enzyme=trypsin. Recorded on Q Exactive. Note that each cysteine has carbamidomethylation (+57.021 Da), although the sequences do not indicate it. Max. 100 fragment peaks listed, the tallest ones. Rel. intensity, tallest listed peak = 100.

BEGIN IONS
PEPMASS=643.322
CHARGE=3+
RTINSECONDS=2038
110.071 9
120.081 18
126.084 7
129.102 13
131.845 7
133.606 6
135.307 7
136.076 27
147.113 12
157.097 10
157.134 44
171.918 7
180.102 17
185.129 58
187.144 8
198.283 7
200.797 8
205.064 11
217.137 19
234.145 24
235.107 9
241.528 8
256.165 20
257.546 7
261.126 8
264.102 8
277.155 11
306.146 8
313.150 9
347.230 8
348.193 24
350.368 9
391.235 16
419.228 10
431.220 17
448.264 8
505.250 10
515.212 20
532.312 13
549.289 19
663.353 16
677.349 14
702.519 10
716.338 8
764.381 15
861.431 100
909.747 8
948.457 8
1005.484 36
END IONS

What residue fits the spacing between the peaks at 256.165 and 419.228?
The two peaks differ by 163.063; this matches tyrosine (Y), residue mass 163.063.

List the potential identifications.
LAAYLMLM[Oxidation]GSPSQSDISK [very likely]

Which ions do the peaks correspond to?
y1 (147.113), y2 (234.145), y3 (347.230), y5 (549.289), y6 (677.349), y7 (764.381), y8 (861.431), y8++ (431.220), y9 (948.457), y10 (1005.484), b2 (185.129), b3 (256.165), b4 (419.228), b5 (532.312), b6 (663.353), y1-H2O (129.102), a2 (157.134), a4 (391.235), int. M[Oxidation]G (205.064), int. AY (235.107), int. LM[Oxidation] (261.126), int. YL (277.155), int. AAY (306.146), int. PSQ (313.150), int. AYL (348.193), int. LMLM[Oxidation] (505.250), int. PSQSD (515.212), immonium Y (136.076)

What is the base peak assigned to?
m/z 861.431 is labelled y8, which refers to the last 8 residues (PSQSDISK), charge 1+.